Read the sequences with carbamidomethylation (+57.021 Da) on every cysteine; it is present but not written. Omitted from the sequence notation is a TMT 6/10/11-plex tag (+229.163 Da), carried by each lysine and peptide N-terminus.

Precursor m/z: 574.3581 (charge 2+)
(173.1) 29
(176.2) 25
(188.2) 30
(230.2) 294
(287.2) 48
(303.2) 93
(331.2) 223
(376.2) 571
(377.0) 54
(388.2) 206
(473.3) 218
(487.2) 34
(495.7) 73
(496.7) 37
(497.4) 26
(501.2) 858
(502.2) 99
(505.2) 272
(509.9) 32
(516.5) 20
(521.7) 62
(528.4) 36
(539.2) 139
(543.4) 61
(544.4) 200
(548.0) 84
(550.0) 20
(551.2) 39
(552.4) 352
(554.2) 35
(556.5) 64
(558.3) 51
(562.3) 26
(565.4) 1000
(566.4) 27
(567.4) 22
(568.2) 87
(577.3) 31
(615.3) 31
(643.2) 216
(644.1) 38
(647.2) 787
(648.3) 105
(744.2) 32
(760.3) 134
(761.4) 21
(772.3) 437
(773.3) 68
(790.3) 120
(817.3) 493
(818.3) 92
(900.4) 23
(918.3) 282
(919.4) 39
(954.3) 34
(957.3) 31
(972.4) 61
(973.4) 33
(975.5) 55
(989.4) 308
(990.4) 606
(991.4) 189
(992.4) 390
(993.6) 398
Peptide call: TGIAAEK
How sure: strong
PTMs: only the fixed ones
Calculated monoisotopic mass: 1146.7014 Da
Precursor mass error: +0.2 ppm
Backbone bonds with an ion: 5 of 6
Protein match: Insulin receptor substrate 1 (Irs1, P35569)
Taxon: Mus musculus
Observed mass: 1146.702 Da
Peak assignments: y1 +K 376.2, y2 +E 505.2, y4 +AA 647.2, y5 +I 760.3, y6 +G 817.3, b1 +T 331.2, b2 +G 388.2, b3 +I 501.2, b5 +AA 643.2, b6 +E 772.3, y2-18 487.2, y3-18 558.3, b4-18 554.2, a1 303.2, a3 473.3, a5 615.3, parent-18^2 565.4, y1 iso1 377.0, b3 iso1 502.2, b5 iso1 644.1, y4 iso1 648.3, y5 iso1 761.4, b6 iso1 773.3, y6 iso1 818.3

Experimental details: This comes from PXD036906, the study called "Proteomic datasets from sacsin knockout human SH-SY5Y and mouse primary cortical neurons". The sample was prepared from Mus musculus. enzyme=trypsin. Frag. method: CID. Fragments were measured at unit resolution, so match them within 0.5 m/z.